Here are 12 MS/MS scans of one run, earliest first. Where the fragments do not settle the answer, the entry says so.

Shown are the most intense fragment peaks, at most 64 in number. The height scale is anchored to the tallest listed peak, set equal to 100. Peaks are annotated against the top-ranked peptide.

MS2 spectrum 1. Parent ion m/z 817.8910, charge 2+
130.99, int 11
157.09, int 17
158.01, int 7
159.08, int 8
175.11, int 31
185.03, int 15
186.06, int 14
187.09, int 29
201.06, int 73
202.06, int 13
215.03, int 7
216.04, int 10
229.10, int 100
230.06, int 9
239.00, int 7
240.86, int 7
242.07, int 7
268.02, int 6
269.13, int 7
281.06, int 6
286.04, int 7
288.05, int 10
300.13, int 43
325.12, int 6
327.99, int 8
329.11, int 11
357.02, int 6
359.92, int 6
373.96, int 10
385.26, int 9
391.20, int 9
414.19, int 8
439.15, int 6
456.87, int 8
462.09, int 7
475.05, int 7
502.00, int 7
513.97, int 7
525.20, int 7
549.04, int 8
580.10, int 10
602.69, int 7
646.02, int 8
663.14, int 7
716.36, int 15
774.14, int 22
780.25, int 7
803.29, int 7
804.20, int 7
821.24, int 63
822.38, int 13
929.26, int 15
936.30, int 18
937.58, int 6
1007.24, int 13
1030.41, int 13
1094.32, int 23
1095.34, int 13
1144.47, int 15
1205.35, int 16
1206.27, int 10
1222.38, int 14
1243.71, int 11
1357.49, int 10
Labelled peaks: 175.11 = y1 +R | 391.20 = y3 +SE | 462.09 = y4 +A | 549.04 = y5 +S | 663.14 = y6 +N | 821.24 = y8 +GT | 936.30 = y9 +N[Deamidated] | 1007.24 = y10 +A | 1094.32 = y11 +S | 1222.38 = y12 +Q | 229.10 = b2 +DL | 300.13 = b3 +A | 157.09 = y1-H2O | 286.04 = y2-H2O | 373.96 = y3-NH3 | 803.29 = y8-H2O | 804.20 = y8-NH3 | 1205.35 = y12-NH3 | 602.69 = y12-H2O^2 | 201.06 = a2 | 385.26 = a4 | 822.38 = y8+i | 1095.34 = y11+i | 1206.27 = y12-NH3+i
Candidates, best first: {"DLALQSAN[Deamidated]GTNSASER": 0.98}

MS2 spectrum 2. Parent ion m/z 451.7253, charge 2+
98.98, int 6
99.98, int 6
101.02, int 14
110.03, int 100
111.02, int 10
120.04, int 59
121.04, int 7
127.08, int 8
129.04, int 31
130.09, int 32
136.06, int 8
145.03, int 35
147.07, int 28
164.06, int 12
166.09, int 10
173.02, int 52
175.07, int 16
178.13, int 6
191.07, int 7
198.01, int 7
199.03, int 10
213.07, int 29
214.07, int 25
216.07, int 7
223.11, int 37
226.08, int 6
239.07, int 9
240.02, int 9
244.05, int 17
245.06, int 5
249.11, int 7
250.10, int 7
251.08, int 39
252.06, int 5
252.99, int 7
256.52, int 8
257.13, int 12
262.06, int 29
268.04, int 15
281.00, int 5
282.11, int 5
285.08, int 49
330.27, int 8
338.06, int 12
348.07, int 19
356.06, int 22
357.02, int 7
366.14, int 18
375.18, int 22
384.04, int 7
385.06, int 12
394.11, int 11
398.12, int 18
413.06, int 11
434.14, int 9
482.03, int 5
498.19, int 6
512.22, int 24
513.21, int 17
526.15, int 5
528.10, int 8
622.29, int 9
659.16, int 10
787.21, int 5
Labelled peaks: 147.07 = y1 +K | 262.06 = y2 +D | 375.18 = y3 +L | 512.22 = y4 +H | 330.27 = y5^2 +F | 394.11 = y7^2 +GA | 173.02 = b2 +N[Deamidated]G | 244.05 = b3 +A | 528.10 = b5 +FH | 129.04 = y1-H2O | 130.09 = y1-NH3 | 226.08 = b3-H2O | 145.03 = a2 | 216.07 = a3 | 110.03 = H immonium | 120.04 = F immonium
Candidates, best first: {"N[Deamidated]GAFHLDK": 0.99}

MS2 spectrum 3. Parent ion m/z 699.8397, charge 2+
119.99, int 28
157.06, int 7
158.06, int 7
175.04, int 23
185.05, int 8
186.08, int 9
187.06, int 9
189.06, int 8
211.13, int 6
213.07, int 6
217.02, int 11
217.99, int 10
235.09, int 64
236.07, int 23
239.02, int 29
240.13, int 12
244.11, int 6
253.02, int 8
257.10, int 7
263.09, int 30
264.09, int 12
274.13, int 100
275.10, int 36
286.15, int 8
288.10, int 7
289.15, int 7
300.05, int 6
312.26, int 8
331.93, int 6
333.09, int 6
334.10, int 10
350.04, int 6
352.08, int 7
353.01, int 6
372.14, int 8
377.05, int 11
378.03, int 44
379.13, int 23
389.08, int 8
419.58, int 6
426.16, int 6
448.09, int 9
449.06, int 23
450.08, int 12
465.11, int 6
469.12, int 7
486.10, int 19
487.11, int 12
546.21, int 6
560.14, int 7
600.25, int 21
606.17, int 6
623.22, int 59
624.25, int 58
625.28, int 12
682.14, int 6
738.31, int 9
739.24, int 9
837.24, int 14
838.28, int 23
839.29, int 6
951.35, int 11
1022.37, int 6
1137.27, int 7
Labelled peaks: 175.04 = y1 +R | 274.13 = y2 +V | 389.08 = y3 +D | 486.10 = y4 +P | 623.22 = y5 +H | 738.31 = y6 +D | 837.24 = y7 +V | 263.09 = b2 +DF | 378.03 = b3 +N[Deamidated] | 449.06 = b4 +A | 157.06 = y1-H2O | 158.06 = y1-NH3 | 257.10 = y2-NH3 | 372.14 = y3-NH3 | 469.12 = y4-NH3 | 606.17 = y5-NH3 | 235.09 = a2 | 350.04 = a3 | 119.99 = F immonium
Candidates, best first: {"DFN[Deamidated]AIVDHPDVR": 0.90}

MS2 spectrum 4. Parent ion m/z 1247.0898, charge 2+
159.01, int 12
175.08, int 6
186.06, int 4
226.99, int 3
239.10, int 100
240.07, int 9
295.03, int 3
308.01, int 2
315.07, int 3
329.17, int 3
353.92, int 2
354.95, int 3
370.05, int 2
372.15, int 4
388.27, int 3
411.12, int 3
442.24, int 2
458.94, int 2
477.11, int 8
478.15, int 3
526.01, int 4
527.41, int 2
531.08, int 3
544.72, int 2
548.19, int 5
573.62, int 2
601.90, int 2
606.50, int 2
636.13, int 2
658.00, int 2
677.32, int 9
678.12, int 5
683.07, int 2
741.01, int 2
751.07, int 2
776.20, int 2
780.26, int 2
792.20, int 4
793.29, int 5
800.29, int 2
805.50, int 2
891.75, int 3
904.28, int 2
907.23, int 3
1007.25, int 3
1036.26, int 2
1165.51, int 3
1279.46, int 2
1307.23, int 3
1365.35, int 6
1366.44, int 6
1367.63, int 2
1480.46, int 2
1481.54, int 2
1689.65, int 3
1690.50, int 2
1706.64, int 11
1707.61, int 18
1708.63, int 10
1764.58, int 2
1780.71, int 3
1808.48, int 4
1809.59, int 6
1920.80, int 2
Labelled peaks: 175.08 = y1 +R | 548.19 = y4 +FII | 677.32 = y5 +E | 792.20 = y6 +D | 907.23 = y7 +D | 1279.46 = y10 +N[Deamidated]EK | 1480.46 = y12 +NS | 1706.64 = y14 +PE | 904.28 = y15^2 +T | 1920.80 = y16 +I | 186.06 = b2 +AN | 372.15 = b3 +W | 531.08 = y4-NH3 | 1689.65 = y14-NH3 | 354.95 = b3-NH3 | 442.24 = b4-NH3 | 159.01 = W immonium | 678.12 = y5+i | 1481.54 = y12+i | 1690.50 = y14-NH3+i
Candidates, best first: {"ANWSNITPENSN[Deamidated]EKDDEFIIR": 0.55, "ANWSNITPEN[Deamidated]SNEKDDEFIIR": 0.30}
These differ only in where the modification sits.

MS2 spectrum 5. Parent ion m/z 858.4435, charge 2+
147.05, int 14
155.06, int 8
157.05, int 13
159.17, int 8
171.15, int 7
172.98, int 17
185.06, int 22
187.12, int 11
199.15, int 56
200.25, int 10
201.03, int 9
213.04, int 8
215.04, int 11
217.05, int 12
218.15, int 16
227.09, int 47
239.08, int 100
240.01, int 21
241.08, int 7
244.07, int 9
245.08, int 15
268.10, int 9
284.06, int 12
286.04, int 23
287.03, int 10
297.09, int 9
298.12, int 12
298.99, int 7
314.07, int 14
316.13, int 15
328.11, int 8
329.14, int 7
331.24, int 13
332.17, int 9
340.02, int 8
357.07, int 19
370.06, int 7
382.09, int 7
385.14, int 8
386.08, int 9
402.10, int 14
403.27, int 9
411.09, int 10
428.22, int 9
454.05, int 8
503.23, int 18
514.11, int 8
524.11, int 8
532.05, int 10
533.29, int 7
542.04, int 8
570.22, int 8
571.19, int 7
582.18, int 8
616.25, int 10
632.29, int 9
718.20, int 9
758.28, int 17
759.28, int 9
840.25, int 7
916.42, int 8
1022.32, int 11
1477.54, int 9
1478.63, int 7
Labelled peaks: 147.05 = y1 +K | 218.15 = y2 +A | 331.24 = y3 +L | 402.10 = y4 +A | 503.23 = y5 +T | 616.25 = y6 +I | 916.42 = y9 +GNE | 227.09 = b2 +IL | 298.12 = b3 +A | 314.07 = y3-NH3 | 385.14 = y4-NH3 | 524.11 = b5-H2O | 840.25 = b8-NH3 | 199.15 = a2 | 514.11 = a5
Candidates, best first: {"ILAEDE[Methyl]DGNEITALAK": 0.45, "ILAEDED[Methyl]GNEITALAK": 0.20, "ILAEDEDGNE[Methyl]ITALAK": 0.15, "ILAE[Methyl]DEDGNEITALAK": 0.10}
These differ only in where the modification sits.

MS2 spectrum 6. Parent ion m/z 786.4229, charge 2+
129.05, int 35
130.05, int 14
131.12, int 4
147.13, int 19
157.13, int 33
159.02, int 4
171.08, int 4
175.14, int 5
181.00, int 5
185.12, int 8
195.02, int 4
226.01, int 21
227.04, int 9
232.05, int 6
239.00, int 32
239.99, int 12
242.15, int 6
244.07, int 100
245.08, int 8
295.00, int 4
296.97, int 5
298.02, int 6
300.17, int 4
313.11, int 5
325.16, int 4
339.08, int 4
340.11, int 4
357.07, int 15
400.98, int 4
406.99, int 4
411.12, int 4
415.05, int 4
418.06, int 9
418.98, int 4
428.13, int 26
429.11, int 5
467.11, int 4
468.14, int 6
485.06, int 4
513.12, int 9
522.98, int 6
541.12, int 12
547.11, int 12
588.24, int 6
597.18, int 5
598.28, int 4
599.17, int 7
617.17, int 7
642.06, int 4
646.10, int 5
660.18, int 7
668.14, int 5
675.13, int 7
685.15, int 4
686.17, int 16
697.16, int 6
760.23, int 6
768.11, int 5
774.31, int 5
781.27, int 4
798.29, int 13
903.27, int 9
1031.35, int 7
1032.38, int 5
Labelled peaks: 147.13 = y1 +K | 244.07 = y2 +P | 357.07 = y3 +I | 485.06 = y4 +Q | 588.24 = y5 +C | 774.31 = y6 +W | 903.27 = y7 +E | 1031.35 = y8 +K | 185.12 = b2 +AI | 313.11 = b3 +Q | 428.13 = b4 +D | 541.12 = b5 +L | 798.29 = b7 +KE | 129.05 = y1-H2O | 226.01 = y2-H2O | 339.08 = y3-H2O | 340.11 = y3-NH3 | 467.11 = y4-H2O | 468.14 = y4-NH3 | 295.00 = b3-H2O | 411.12 = b4-NH3 | 781.27 = b7-NH3 | 157.13 = a2 | 513.12 = a5 | 159.02 = W immonium | 429.11 = b4+i | 1032.38 = y8+i
Candidates, best first: {"AIQDLKEWCQIPK": 0.99}

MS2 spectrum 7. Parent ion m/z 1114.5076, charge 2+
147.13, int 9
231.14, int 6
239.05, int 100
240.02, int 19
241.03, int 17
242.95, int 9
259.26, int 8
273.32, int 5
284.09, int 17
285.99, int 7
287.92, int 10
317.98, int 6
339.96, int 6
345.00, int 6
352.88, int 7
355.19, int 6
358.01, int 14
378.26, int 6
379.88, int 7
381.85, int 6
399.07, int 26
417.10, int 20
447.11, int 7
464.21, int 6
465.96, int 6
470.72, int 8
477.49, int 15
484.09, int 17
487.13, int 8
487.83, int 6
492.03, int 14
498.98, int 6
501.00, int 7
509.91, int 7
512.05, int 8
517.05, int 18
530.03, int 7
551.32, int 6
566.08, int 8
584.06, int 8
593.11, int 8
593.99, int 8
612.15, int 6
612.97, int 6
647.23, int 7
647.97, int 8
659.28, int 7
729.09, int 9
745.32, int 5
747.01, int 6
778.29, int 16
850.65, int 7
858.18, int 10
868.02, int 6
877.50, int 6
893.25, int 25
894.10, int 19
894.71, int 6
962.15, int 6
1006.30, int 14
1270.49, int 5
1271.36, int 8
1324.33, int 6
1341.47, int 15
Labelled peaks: 147.13 = y1 +K | 492.03 = y4 +DMV | 593.11 = y5 +T | 778.29 = y7 +GQ | 893.25 = y8 +N[Deamidated] | 1006.30 = y9 +I | 1270.49 = y11 +TY | 1341.47 = y12 +A | 417.10 = b4 | 530.03 = b5 +I | 659.28 = b6 +E | 284.09 = b3-H2O | 399.07 = b4-H2O | 512.05 = b5-H2O
Candidates, best first: {"EGDDIEEVATYIN[Deamidated]GQTDMVK": 0.98}

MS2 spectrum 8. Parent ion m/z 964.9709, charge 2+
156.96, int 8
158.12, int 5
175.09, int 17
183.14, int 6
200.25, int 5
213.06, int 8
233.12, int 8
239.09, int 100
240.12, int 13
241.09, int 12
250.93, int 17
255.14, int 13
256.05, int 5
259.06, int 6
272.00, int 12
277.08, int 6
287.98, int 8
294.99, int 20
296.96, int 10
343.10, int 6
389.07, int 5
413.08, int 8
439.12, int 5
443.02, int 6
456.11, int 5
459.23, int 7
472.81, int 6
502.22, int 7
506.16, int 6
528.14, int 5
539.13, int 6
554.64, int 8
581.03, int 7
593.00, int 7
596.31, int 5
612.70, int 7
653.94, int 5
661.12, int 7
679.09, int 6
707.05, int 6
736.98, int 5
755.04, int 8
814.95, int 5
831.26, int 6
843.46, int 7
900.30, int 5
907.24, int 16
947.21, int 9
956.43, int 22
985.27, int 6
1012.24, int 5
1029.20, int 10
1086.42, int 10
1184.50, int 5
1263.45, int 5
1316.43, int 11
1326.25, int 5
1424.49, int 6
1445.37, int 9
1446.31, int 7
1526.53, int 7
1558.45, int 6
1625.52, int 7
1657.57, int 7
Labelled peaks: 175.09 = y1 +R | 506.16 = y4 +MVT | 900.30 = y7 +YAC[Carbamidomethyl] | 1086.42 = y9 +VS | 1316.43 = y11 +SE[Methyl] | 1445.37 = y12 +E | 1657.57 = y14 +VI | 272.00 = b2 +RD | 843.46 = b7 | 1029.20 = b9 +VS | 1263.45 = b11 +YA | 156.96 = y1-H2O | 259.06 = y2-NH3 | 255.14 = b2-NH3 | 596.31 = b5-NH3 | 1012.24 = b9-NH3 | 343.10 = a3 | 456.11 = a4 | 1526.53 = a13 | 1446.31 = y12+i
Candidates, best first: {"RDVIESE[Methyl]VSYAC[Carbamidomethyl]MVTR": 0.70, "RDVIE[Methyl]SEVSYAC[Carbamidomethyl]MVTR": 0.20}
These differ only in where the modification sits.

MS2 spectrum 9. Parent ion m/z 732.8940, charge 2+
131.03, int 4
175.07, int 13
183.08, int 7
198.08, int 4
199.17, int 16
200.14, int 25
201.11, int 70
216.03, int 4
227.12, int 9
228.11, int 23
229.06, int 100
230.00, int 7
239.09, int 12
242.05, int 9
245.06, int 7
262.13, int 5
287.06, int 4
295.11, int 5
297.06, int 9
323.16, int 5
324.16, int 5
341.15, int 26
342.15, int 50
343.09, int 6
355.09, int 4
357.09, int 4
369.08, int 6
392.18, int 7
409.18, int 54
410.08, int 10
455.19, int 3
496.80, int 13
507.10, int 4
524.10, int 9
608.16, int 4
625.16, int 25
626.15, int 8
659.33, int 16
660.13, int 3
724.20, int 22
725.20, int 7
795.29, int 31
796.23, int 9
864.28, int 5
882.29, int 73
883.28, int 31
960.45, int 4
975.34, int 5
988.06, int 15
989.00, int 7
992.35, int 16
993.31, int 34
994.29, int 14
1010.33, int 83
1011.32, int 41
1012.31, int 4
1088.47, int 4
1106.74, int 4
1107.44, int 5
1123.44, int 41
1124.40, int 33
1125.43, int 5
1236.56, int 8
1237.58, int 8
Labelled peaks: 175.07 = y1 +R | 262.13 = y2 +S | 409.18 = y3 +F | 524.10 = y4 +D | 625.16 = y5 +T | 795.29 = y7 +AV | 882.29 = y8 +S | 1010.33 = y9 +Q | 1123.44 = y10 +I | 1236.56 = y11 +L | 229.06 = b2 +N[Deamidated]L | 342.15 = b3 +L | 455.19 = b4 +I | 245.06 = y2-NH3 | 392.18 = y3-NH3 | 507.10 = y4-NH3 | 608.16 = y5-NH3 | 864.28 = y8-H2O | 992.35 = y9-H2O | 993.31 = y9-NH3 | 496.80 = y9-H2O^2 | 324.16 = b3-H2O | 201.11 = a2 | 410.08 = y3+i | 626.15 = y5+i | 796.23 = y7+i | 883.28 = y8+i | 994.29 = y9-NH3+i | 1011.32 = y9+i | 1124.40 = y10+i
Candidates, best first: {"N[Deamidated]LLIQSAVTDFSR": 0.85, "NLLIQ[Deamidated]SAVTDFSR": 0.05}
These differ only in where the modification sits.

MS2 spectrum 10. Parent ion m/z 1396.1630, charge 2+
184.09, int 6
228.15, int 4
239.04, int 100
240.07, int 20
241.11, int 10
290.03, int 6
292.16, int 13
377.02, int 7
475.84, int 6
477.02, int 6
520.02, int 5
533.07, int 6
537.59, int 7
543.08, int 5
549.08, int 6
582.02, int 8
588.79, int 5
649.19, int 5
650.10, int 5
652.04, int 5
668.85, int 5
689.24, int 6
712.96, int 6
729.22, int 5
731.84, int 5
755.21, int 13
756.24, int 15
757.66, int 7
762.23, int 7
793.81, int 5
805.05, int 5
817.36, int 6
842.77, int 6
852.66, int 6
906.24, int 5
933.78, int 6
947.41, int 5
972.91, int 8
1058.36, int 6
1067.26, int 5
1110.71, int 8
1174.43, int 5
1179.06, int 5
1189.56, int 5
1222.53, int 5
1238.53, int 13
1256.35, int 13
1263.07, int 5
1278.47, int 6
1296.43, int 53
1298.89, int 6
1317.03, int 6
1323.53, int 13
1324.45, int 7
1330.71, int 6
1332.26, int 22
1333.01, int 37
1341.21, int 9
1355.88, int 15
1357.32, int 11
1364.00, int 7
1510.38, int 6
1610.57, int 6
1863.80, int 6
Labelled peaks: 650.10 = y5 | 1238.53 = y11 | 756.24 = y14^2 +NGT | 290.03 = b2 +C[Carbamidomethyl]E | 377.02 = b3 +S | 549.08 = b5 +GD | 1067.26 = b9 | 520.02 = y4-NH3
Candidates, best first: {"C[Carbamidomethyl]ESGDYQQVLTNGTPSAGYILNQ[Deamidated]FK": 0.15, "C[Carbamidomethyl]ESGDYQQVLTNGTPSAGYILN[Deamidated]QFK": 0.10, "C[Carbamidomethyl]ESGDYQQVLTN[Deamidated]GTPSAGYILNQFK": 0.05}
These differ only in where the modification sits.

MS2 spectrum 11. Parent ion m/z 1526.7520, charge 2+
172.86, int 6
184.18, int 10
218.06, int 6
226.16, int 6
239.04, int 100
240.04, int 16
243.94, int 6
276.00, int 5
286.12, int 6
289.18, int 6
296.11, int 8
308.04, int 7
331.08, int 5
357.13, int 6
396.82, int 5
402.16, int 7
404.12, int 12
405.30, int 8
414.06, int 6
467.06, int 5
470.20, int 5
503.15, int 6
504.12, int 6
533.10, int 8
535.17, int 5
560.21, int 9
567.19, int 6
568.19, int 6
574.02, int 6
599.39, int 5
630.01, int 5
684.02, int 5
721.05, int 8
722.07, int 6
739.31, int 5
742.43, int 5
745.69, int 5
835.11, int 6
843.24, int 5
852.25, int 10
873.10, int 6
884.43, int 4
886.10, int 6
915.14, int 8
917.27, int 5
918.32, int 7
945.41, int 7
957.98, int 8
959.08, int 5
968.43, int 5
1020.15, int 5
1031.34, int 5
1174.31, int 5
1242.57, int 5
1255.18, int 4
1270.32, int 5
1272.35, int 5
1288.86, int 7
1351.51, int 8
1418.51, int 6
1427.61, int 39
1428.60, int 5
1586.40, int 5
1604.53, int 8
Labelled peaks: 218.06 = y2 +AK | 331.08 = y3 +L | 402.16 = y4 +A | 503.15 = y5 +T | 1031.34 = y10 | 276.00 = b2 +DC[Carbamidomethyl] | 404.12 = b3 +Q | 567.19 = b4 +Y | 739.31 = b6 +TA | 852.25 = b7 +L | 1351.51 = b11
Candidates, best first: {"DC[Carbamidomethyl]QYTALLE[Methyl]DKILAEDEDGNEITALAK": 0.25, "DC[Carbamidomethyl]QYTALLEDKILAEDE[Methyl]DGNEITALAK": 0.25, "DC[Carbamidomethyl]QYTALLED[Methyl]KILAEDEDGNEITALAK": 0.10, "DC[Carbamidomethyl]QYTALLEDKILAE[Methyl]DEDGNEITALAK": 0.05}
These differ only in where the modification sits.

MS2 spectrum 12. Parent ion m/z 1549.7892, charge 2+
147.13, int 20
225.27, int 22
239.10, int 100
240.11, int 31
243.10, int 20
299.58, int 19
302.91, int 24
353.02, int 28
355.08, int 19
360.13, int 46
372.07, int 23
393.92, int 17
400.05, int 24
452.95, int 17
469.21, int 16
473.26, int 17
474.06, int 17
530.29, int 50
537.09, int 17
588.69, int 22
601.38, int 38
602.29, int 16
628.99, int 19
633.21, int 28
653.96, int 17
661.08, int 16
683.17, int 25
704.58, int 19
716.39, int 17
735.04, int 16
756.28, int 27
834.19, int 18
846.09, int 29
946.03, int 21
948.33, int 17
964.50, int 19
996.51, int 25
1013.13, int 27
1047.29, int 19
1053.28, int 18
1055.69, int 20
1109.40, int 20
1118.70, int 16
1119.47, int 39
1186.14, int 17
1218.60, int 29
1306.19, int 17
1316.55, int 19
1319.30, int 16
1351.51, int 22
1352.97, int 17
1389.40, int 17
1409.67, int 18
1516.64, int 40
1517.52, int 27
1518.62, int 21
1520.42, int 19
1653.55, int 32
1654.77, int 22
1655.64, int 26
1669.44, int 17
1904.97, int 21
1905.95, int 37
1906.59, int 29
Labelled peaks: 147.13 = y1 +K | 302.91 = y3 +GV | 360.13 = y4 +G | 473.26 = y5 +L | 530.29 = y6 +G | 601.38 = y7 +A | 716.39 = y8 +D | 1316.55 = y14 | 1516.64 = y16 +SL | 1653.55 = y17 +H | 400.05 = b5 | 1047.29 = b11 | 452.95 = b6-H2O | 683.17 = b8-NH3 | 372.07 = a5 | 948.33 = a10 | 602.29 = y7+i | 1517.52 = y16+i
Candidates, best first: {"GAEAAANDFEALANVHSLVVTATEDAGLGGVK via the M+1 peak": 0.90}

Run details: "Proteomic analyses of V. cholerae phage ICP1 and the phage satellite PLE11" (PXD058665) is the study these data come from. The study's record names Vibrio cholerae O1 biovar El Tor str. N16961 and Vibrio phage ICP1_2006_E. The proteins underwent trypsin digestion. Instrument: Orbitrap Fusion Lumos, HCD. Fragment masses are of low resolution, good to about 0.5 m/z.